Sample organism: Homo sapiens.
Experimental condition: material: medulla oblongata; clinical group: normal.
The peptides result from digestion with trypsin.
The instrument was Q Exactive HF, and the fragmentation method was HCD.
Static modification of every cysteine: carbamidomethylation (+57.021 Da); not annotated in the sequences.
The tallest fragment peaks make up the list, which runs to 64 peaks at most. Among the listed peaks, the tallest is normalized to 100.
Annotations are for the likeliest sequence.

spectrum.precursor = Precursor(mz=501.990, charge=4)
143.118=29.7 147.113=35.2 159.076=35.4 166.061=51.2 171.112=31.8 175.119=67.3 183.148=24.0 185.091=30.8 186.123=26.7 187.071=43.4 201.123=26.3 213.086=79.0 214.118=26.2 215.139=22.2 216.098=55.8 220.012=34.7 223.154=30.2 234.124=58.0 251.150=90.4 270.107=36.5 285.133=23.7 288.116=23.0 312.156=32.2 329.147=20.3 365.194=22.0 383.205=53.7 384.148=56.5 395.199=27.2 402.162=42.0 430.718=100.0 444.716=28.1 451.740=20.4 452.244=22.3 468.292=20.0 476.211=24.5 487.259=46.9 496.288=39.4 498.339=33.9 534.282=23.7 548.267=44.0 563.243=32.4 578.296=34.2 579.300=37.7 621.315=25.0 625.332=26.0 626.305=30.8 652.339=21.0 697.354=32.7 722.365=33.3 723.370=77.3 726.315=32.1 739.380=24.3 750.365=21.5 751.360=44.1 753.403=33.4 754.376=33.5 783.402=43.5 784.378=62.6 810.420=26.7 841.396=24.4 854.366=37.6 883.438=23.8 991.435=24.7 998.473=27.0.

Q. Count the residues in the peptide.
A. Its length is 16 residues.

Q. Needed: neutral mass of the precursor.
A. By the relation M = (m/z − 1.00728) × 4, M is 2003.931 Da.

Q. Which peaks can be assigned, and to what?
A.
y1 +R	175.119
y4 +GED	476.211
y5 +S	563.243
y7 +QY	854.366
b3 +RPE	383.205
b4 +L	496.288
b5 +E	625.332
b6 +E	754.376
y3-NH3	402.162
b3-H2O	365.194
a4	468.292

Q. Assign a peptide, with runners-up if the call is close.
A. RPELEEIFHQYSGEDR
Posterior probability: 0.99

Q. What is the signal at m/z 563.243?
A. The ion y5 accounts for m/z 563.243: the last 5 residues (SGEDR), charge 1+.

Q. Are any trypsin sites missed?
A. None present.

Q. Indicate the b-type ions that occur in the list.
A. b3, b4, b5 and b6.